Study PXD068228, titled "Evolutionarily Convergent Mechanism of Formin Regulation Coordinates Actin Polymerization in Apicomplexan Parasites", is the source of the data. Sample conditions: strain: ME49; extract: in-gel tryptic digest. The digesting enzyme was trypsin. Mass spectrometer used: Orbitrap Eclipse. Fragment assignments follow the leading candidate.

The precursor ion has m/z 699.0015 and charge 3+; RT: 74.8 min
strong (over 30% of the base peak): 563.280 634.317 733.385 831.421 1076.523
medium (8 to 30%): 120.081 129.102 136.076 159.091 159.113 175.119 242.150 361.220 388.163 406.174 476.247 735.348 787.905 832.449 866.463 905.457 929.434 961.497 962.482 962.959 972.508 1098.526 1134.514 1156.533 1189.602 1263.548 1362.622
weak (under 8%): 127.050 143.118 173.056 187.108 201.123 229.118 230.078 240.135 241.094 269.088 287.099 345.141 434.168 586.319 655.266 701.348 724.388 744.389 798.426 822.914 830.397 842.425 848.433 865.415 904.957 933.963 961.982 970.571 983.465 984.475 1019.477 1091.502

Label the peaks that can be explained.
175.12 is y1 +R, 361.22 is y3 +VS, 476.25 is y4 +D, 563.28 is y5 +S, 634.32 is y6 +A, 733.39 is y7 +V, 832.45 is y8 +V, 961.50 is y9 +E, 1076.52 is y10 +D, 1189.60 is y11 +L, 787.91 is y15++, 831.42 is y16++ +S, 904.96 is y17++ +F, 961.98 is y19++ +GG, 173.06 is b2 +GD, 230.08 is b3 +G, 287.10 is b4 +G, 434.17 is b5 +F, 1019.48 is b11, 1134.51 is b12 +D, 1263.55 is b13 +E, 1362.62 is b14 +V, 822.91 is y16-NH3++, 269.09 is b4-H2O, 406.17 is a5, 159.11 is internal VS-CO, 187.11 is internal VS, 201.12 is internal LD-CO, 229.12 is internal LD, 345.14 is internal SGAE, 120.08 is immonium F, 905.46 is y17++ 13C

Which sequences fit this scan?
GDGGFSGAEKLDEVVASDVSR
Match confidence: 99%

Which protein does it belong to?
PGAP1 family protein (TGME49_205040, S8GDV6), residues 907 to 927.

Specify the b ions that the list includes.
b2, b3, b4, b5, b11, b12, b13 and b14.

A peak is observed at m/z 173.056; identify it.
The identity of the m/z 173.056 peak is b2: the first 2 residues (GD), charge 1+.

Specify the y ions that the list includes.
y1, y3, y4, y5, y6, y7, y8, y9, y10, y11, y15, y16, y17 and y19.